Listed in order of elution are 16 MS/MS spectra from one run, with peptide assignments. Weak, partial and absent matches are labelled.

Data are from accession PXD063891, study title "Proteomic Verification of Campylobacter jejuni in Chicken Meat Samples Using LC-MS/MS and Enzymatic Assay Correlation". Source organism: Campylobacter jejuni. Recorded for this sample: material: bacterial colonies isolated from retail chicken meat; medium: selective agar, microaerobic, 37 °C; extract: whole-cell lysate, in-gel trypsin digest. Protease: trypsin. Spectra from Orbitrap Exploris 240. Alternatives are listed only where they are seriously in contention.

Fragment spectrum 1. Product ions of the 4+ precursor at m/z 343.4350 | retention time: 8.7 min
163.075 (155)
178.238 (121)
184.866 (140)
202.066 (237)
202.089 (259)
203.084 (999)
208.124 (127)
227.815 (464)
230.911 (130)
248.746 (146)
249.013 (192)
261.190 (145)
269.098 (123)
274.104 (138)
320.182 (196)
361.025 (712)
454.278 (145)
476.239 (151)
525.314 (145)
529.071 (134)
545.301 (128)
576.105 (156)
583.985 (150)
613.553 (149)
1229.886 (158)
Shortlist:
1. NNKDFLNAHGLK (0.90)
Assignments: 320.18 y6(2+) | 454.28 y4 | 525.31 y5

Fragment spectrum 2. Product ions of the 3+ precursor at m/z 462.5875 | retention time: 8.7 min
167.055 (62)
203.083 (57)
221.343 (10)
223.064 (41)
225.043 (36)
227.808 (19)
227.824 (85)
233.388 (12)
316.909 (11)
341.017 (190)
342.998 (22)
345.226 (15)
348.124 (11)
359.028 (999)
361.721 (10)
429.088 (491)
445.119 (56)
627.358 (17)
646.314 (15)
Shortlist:
1. DGRGIKIEGDIGR (0.90)
Assignments: 345.23 y3 | 361.72 b7-18(2+) | 627.36 b6 | 646.31 y6

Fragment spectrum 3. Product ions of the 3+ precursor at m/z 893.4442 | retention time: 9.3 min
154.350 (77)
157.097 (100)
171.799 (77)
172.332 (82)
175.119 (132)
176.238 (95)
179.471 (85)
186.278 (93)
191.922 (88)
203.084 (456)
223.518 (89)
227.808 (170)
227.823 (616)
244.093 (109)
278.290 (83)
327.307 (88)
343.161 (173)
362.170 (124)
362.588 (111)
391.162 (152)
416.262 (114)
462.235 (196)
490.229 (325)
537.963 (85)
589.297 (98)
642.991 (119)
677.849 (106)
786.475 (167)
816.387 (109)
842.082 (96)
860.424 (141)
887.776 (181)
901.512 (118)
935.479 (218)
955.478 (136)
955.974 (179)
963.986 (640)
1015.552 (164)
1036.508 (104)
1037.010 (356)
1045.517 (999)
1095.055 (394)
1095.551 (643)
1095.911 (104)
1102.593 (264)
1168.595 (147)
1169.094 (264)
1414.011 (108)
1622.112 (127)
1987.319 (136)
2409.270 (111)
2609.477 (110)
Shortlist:
1. VGADFVYGGTKTENHSGGDKLEAVAR (0.99)
Assignments: 157.10 b2 | 175.12 y1 | 244.09 internal EN | 343.16 b4 | 362.17 internal DFV | 391.16 internal GADF | 416.26 y4 | 462.24 a5 | 490.23 b5 | 589.30 b6 | 786.48 y7 | 860.42 y25(3+) | 887.78 p-17(3+) | 901.51 y8 | 935.48 y18(2+) | 955.48 y19-17(2+) | 955.97 y19-17(2+) 13C | 963.99 y19(2+) | 1015.55 y10 | 1036.51 y20-18(2+) | 1037.01 y20-17(2+) | 1045.52 y20(2+) | 1095.06 y21(2+) | 1095.55 b11 | 1102.59 y11 | 1168.60 y22(2+) | 1169.09 y22(2+) 13C

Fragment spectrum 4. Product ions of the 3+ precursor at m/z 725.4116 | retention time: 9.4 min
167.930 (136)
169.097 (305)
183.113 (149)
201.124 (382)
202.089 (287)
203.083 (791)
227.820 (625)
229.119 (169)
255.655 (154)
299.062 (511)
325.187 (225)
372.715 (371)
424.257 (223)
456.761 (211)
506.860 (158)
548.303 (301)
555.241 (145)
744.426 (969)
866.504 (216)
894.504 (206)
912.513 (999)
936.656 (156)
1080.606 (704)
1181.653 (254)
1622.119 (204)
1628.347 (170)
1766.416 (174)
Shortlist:
1. EVVNKPQVVTPAPAPVVSQSK (0.90)
Assignments: 169.10 internal PA | 201.12 a2 | 229.12 b2 | 325.19 b6-18(2+) | 372.72 y7(2+) | 424.26 internal PQVV | 456.76 y9(2+) | 548.30 y5 | 744.43 y7 | 866.50 a8 | 894.50 b8 | 912.51 y9 | 1080.61 y11 | 1181.65 y12

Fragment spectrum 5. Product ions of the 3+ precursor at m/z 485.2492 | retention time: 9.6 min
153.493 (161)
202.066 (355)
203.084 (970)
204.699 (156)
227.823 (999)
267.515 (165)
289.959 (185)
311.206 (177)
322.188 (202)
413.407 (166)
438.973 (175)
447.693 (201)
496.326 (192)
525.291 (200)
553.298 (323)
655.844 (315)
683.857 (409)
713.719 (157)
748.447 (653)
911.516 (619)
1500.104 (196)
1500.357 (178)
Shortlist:
1. SGGFGHYGAGLKFR (0.90)
Assignments: 322.19 y2 | 553.30 y10(2+) | 683.86 y13(2+) | 748.45 y7 | 911.52 y8

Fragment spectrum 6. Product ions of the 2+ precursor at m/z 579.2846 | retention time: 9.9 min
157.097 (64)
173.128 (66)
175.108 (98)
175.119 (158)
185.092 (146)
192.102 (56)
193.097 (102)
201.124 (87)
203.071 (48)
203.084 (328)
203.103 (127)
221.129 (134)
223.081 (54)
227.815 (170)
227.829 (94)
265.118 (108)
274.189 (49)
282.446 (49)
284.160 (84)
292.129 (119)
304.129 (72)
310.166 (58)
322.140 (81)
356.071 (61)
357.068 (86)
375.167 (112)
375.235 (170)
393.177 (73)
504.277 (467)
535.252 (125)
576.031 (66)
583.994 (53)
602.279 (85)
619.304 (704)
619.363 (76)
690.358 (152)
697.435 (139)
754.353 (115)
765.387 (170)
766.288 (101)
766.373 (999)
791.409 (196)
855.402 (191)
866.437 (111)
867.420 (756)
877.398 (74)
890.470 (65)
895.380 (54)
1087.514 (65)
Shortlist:
1. AGYTFNETVR (0.99)
Assignments: 175.12 y1 | 274.19 y2 | 292.13 b3 | 304.13 internal GYT-18 | 322.14 internal GYT | 375.17 b4-18 | 375.24 y3 | 393.18 b4 | 504.28 y4 | 535.25 y9-17(2+) | 765.39 y6 | 866.44 y7

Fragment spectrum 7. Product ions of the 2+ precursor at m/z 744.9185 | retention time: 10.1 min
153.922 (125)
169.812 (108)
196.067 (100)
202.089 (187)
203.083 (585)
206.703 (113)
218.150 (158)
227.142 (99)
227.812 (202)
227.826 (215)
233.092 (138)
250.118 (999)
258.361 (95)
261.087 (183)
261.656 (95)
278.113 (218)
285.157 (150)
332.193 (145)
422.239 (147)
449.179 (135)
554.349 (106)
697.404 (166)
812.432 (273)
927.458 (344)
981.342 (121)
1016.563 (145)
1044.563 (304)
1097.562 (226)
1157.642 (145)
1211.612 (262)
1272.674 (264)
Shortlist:
1. GFRINTNVAALNAK (0.60)
Assignments: 218.15 y2 | 332.19 y3 | 1016.56 a10 | 1044.56 b10 | 1157.64 b11

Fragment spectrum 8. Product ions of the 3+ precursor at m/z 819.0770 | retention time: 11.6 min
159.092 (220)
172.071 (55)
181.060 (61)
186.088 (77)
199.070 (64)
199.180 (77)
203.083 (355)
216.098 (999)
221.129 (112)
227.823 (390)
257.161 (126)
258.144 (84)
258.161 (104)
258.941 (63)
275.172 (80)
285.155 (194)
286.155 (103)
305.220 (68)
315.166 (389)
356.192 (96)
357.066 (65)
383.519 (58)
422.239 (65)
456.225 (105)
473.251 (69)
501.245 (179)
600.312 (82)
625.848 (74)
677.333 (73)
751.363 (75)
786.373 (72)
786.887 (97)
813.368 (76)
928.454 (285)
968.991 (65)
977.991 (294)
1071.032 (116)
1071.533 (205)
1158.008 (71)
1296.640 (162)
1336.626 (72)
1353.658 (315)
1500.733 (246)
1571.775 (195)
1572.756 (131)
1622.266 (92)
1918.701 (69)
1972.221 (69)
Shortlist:
1. TNVWVGGAVAFGPTNERNYFQK (0.90)
Assignments: 159.09 immonium W | 186.09 internal GGA | 199.07 b2-17 | 216.10 b2 | 257.16 y2-18 | 258.14 y2-17 | 258.16 internal VW-28 | 275.17 y2 | 285.16 internal VGGA | 286.16 internal VW | 315.17 b3 | 422.24 y3 | 473.25 a4 | 501.25 b4 | 600.31 b5 | 677.33 y11(2+) | 786.37 y13(2+) | 928.45 y17(2+) | 968.99 y18-18(2+) | 977.99 y18(2+) | 1071.03 y19(2+) | 1071.53 y19(2+) 13C | 1296.64 y10 | 1336.63 y11-17 | 1353.66 y11 | 1500.73 y12 | 1571.78 y13

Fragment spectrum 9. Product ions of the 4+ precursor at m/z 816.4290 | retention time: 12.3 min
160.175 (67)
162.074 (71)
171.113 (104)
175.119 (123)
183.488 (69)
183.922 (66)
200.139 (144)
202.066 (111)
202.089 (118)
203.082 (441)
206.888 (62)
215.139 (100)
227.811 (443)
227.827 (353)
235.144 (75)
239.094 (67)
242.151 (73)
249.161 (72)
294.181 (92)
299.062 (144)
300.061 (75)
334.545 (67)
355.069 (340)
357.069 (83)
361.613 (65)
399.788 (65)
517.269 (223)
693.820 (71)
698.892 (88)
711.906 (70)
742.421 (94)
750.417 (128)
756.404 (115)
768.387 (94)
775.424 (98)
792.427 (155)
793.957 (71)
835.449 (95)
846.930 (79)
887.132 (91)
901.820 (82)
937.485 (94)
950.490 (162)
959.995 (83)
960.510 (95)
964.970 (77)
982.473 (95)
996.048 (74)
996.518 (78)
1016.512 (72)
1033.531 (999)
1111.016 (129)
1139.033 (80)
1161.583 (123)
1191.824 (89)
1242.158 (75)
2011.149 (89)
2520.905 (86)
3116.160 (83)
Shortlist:
1. KASLENENKVALVDASFTALQPGESVLFER (0.90)
Assignments: 175.12 y1 | 200.14 b2 | 517.27 y9(2+) | 698.89 b13(2+) | 750.42 y6 | 756.40 b14(2+) | 835.45 b16(2+) | 950.49 b18-18(2+) | 996.52 b9-18 | 1016.51 y9-17 | 1033.53 y9 | 1161.58 y10

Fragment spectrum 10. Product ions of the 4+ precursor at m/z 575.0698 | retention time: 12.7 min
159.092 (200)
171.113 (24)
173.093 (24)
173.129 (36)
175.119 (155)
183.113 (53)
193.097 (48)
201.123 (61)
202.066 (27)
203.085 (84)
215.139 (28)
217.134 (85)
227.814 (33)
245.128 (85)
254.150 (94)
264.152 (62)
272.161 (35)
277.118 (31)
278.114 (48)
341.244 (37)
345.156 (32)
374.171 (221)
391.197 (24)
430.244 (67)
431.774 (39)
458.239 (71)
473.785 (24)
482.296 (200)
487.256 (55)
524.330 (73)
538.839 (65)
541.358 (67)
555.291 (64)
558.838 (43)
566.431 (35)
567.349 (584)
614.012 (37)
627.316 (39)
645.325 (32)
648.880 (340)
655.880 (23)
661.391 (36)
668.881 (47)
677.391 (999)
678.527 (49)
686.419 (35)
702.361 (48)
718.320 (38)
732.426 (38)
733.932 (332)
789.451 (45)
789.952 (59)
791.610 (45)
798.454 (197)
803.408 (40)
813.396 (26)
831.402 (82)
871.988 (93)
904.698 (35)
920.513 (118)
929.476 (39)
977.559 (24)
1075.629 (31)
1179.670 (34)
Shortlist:
1. ISAWPFEIGYGITLAHPLRR (0.99)
Assignments: 159.09 immonium W | 171.11 internal IG | 173.13 a2 | 175.12 y1 | 183.11 b2-18 | 201.12 b2 | 215.14 internal IT | 217.13 internal PF-28 | 245.13 internal PF | 254.15 b3-18 | 272.16 b3 | 277.12 internal FE | 278.11 internal GYG | 345.16 internal SAW | 374.17 internal PFE | 391.20 internal IGYG | 430.24 a4 | 431.77 y7(2+) | 458.24 b4 | 473.79 y8-17(2+) | 482.30 y8(2+) | 487.26 internal PFEI | 524.33 y4-17 | 538.84 y9(2+) | 541.36 y4 | 555.29 b5 | 558.84 y10-17(2+) | 567.35 y10(2+) | 614.01 y16(3+) | 648.88 y11(2+) | 661.39 y5-17 | 668.88 y12-17(2+) | 677.39 y12(2+) | 702.36 b6 | 732.43 y6-17 | 733.93 y13(2+) | 789.45 y14-18(2+) | 789.95 y14-18(2+) 13C | 798.45 y14(2+) | 803.41 a7 | 813.40 b7-18 | 831.40 b7 | 871.99 y15(2+) | 920.51 y16(2+)

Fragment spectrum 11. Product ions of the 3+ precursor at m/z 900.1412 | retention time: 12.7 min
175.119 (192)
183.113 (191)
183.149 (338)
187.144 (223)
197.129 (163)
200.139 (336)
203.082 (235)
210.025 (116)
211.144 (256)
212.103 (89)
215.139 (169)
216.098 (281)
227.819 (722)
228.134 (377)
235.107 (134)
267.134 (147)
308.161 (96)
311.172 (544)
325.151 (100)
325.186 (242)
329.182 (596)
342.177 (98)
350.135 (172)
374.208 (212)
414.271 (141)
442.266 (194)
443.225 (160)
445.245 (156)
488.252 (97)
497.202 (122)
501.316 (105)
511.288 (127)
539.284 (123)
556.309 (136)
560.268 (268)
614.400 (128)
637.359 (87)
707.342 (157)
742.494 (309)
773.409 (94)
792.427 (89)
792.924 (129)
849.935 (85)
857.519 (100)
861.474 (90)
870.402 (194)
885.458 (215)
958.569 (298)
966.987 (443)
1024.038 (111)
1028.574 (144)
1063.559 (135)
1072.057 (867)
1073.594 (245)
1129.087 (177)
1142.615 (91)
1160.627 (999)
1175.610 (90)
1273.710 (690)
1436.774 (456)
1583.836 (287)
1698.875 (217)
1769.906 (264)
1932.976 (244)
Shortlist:
1. ITNLNPIYADFYISDTDKLNIVR (0.99)
Assignments: 175.12 y1 | 183.15 internal PI-28 | 187.14 a2 | 197.13 b2-18 | 200.14 internal NL-28 | 211.14 internal PI | 212.10 internal NP | 215.14 b2 | 216.10 internal TN | 228.13 internal NL | 235.11 internal YA | 311.17 b3-18 | 325.19 internal LNP | 329.18 b3 | 342.18 internal NLN | 350.14 internal YAD | 374.21 internal PIY | 414.27 a4 | 442.27 b4 | 443.23 internal TNLN | 445.25 internal PIYA | 488.25 internal NPIY | 497.20 internal YADF | 501.32 y4 | 539.28 b5-17 | 556.31 b5 | 560.27 internal PIYAD | 614.40 y5 | 637.36 y11(2+) | 707.34 internal PIYADF | 742.49 y6 | 792.43 y13(2+) | 792.92 y13(2+) 13C | 849.94 y14(2+) | 857.52 y7 | 885.46 y15(2+) | 958.57 y8 | 966.99 y16(2+) | 1072.06 y18(2+) | 1073.59 y9 | 1129.09 y19(2+) | 1142.62 y10-18 | 1160.63 y10 | 1273.71 y11 | 1436.77 y12 | 1583.84 y13 | 1698.88 y14 | 1769.91 y15 | 1932.98 y16

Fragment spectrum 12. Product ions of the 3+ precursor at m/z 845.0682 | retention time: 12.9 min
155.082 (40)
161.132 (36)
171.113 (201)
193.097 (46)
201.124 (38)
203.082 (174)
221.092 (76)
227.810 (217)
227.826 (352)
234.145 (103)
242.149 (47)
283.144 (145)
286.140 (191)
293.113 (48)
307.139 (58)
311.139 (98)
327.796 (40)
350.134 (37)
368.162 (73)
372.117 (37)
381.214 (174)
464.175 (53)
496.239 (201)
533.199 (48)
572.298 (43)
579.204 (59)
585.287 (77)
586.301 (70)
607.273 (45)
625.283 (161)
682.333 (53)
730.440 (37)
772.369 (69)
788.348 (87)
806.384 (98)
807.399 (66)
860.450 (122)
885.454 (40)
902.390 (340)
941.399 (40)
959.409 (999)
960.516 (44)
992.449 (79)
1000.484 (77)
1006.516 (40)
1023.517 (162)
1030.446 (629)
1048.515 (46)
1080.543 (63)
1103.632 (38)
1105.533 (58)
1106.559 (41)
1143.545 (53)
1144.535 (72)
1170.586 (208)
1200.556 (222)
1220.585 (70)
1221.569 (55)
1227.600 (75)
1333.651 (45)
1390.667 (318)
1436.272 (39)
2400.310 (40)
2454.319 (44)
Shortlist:
1. GIDLGEKFYFYGLAGGGYEDFSK (0.99)
Assignments: 171.11 b2 | 193.10 internal YG-28 | 221.09 internal YG | 234.15 y2 | 242.15 internal GLA | 283.14 internal FY-28 | 286.14 b3 | 293.11 internal YE | 311.14 internal FY | 350.13 internal GYE | 368.16 internal FYG | 381.21 y3 | 496.24 y4 | 585.29 b6 | 586.30 internal KFYF | 607.27 y5-18 | 625.28 y5 | 788.35 y6 | 807.40 b15-18(2+) | 860.45 b8 | 902.39 y8 | 941.40 y9-18 | 959.41 y9 | 1023.52 b9 | 1030.45 y10 | 1143.55 y11 | 1170.59 b10 | 1200.56 y12 | 1333.65 b11 | 1390.67 b12

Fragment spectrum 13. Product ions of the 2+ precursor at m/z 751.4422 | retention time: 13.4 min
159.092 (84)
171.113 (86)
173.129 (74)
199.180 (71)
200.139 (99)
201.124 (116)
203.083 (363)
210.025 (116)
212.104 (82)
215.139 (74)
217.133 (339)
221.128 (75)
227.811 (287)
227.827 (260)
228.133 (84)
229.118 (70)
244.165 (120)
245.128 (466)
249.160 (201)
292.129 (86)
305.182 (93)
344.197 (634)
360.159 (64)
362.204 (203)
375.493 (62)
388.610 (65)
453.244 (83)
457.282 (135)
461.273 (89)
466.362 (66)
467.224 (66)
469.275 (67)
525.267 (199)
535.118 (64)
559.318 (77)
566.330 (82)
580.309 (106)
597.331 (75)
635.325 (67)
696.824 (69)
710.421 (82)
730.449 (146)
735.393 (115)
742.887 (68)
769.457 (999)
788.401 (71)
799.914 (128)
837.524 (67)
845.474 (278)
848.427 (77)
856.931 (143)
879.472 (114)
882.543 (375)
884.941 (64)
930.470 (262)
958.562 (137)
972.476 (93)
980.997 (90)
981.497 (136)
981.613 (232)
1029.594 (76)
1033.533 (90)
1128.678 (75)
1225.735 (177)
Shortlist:
1. IYPFVLPLGANIGK (0.90)
Assignments: 249.16 a2 | 344.20 internal PFV | 453.24 internal PLGAN | 457.28 internal PFVL | 559.32 y6 | 566.33 internal PLGANI | 769.46 y8 | 882.54 y9 | 981.61 y10 | 1128.68 y11 | 1225.74 y12

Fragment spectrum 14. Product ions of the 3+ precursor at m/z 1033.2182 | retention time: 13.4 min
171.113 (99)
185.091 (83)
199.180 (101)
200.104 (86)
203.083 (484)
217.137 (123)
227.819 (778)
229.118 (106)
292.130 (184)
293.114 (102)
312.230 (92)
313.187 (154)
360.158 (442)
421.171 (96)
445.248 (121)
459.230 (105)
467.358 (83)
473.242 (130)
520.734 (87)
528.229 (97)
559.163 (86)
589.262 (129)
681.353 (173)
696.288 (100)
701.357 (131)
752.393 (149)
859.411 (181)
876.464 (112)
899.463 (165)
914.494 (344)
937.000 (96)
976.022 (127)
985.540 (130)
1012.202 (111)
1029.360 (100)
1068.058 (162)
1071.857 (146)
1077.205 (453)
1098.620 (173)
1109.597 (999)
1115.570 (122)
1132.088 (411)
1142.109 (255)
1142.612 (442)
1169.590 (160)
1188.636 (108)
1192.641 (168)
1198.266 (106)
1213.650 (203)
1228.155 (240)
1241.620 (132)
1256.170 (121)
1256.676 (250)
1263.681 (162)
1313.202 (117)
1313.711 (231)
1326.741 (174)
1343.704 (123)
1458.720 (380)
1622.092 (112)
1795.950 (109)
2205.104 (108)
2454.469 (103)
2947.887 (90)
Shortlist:
1. MLDIVAATPDTVDSLTKLDLAPEVSVEVR (0.90)
Assignments: 217.14 a2 | 360.16 b3 | 445.25 a4 | 473.24 b4 | 528.23 internal PDTVD | 914.49 y8 | 985.54 y9 | 1098.62 y10 | 1132.09 b22-18(2+) | 1142.11 y21(2+) | 1142.61 y21(2+) 13C | 1192.64 y22(2+) | 1213.65 y11 | 1228.16 y23(2+) | 1263.68 y24(2+) | 1313.20 y25(2+) | 1313.71 y25(2+) 13C | 1326.74 y12

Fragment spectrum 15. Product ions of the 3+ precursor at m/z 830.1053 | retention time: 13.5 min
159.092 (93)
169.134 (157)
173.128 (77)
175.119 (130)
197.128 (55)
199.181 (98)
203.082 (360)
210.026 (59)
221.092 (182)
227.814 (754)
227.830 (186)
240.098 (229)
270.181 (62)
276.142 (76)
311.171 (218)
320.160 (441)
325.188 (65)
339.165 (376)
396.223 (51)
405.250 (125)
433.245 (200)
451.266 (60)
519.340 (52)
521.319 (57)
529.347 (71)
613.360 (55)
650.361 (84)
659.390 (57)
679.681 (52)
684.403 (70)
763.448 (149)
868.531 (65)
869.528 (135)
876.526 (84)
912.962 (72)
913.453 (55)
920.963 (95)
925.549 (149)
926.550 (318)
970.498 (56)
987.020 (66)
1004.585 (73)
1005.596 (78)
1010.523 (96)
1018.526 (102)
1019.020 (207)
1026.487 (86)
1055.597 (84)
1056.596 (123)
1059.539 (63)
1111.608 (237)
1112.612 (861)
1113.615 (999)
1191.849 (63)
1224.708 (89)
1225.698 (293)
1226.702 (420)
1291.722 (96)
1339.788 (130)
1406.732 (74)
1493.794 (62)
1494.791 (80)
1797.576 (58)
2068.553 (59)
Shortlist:
1. QQVLPVGAAMSDTWQILEFAKR (0.90)
Assignments: 159.09 immonium W | 175.12 y1 | 240.10 b2-17 | 339.17 b3-17 | 451.27 b4-18 | 521.32 y4 | 650.36 y5 | 763.45 y6 | 876.53 y7 | 1004.59 y8 | 1005.60 y8 13C | 1010.52 y18(2+) | 1291.72 y10 | 1406.73 y11 | 1493.79 y12 | 1494.79 y12 13C

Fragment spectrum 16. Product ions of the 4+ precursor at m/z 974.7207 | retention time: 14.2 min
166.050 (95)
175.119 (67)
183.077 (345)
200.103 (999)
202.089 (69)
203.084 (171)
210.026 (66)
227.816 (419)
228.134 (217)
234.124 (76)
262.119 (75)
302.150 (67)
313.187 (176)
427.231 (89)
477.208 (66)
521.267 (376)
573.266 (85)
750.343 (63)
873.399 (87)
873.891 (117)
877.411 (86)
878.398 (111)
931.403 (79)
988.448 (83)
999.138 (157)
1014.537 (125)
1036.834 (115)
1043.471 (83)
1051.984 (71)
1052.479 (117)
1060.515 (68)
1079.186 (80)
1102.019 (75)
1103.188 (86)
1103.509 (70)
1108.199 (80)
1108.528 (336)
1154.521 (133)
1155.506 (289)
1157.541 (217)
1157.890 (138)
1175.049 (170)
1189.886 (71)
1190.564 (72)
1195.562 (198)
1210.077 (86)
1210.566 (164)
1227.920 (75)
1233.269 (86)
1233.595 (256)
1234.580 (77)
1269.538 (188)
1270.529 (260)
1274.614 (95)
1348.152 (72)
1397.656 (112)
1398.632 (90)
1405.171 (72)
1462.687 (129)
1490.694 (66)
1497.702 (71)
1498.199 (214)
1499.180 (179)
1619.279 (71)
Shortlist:
1. AQLNFSGAIADNFKAFVQLDYNAKDGGYGANNGSTTR (0.90)
Assignments: 175.12 y1 | 183.08 b2-17 | 200.10 b2 | 313.19 b3 | 427.23 b4 | 521.27 y5 | 873.40 y17(2+) | 877.41 y9 | 1079.19 y31(3+) | 1108.20 y32(3+) | 1154.52 y12 | 1210.08 y23(2+) | 1269.54 y13 | 1397.66 y14 | 1497.70 y28(2+) | 1498.20 y28(2+) 13C